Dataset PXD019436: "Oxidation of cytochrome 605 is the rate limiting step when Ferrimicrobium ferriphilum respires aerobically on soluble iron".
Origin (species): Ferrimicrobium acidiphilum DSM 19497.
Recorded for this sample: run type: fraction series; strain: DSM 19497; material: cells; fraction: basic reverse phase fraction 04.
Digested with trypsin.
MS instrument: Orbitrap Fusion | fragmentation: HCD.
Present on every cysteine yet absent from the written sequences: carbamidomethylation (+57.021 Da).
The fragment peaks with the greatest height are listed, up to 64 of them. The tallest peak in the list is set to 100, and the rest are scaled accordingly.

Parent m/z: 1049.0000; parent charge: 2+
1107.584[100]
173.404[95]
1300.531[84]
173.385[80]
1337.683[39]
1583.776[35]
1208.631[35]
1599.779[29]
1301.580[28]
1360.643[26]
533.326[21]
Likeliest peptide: NDGGAVM(ox)VETPEGPQPVEVR, 0.60
Measured neutral mass: 2095.985 Da
Interpreted peaks:
y10: 1107.584
y12: 1337.683
y14: 1583.776
y11: 1208.631